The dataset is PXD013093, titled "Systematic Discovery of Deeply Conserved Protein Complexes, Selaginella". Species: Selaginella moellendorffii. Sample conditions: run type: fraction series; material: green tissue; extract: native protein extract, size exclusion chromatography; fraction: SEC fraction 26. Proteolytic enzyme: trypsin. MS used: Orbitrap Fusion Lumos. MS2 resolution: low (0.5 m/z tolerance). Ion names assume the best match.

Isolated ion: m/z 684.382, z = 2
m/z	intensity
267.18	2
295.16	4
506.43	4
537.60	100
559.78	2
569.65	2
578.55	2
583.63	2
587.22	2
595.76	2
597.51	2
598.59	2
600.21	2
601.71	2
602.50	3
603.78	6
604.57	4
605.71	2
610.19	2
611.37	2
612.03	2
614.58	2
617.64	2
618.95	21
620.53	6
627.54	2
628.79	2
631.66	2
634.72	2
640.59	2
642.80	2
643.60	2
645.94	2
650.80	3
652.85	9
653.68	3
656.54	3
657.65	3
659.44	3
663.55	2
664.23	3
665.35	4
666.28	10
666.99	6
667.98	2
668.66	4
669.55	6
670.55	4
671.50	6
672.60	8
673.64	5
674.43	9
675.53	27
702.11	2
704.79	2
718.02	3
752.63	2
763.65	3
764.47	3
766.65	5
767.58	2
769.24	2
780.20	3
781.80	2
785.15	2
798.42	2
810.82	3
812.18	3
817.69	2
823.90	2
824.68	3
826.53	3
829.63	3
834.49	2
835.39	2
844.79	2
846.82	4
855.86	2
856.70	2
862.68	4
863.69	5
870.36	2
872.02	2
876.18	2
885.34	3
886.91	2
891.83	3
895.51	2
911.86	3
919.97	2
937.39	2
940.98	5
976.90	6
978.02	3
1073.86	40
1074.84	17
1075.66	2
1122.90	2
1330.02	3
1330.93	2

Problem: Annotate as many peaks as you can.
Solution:
  506.43 y4
  537.60 y9++
  602.50 b5
  675.53 parent-H2O++
  766.65 y6
  767.58 y6 13C
  1073.86 y9
  1074.84 y9 13C

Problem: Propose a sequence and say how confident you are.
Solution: M(ox)FPPILFFIAR
Match probability: 95%
Could also be: nothing close

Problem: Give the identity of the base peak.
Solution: The peak at m/z 537.60 is y9++: the last 9 residues (PPILFFIAR), charge 2+.

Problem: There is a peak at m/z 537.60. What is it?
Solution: The ion y9++ gives the peak at m/z 537.60; it corresponds to the last 9 residues (PPILFFIAR), charge 2+.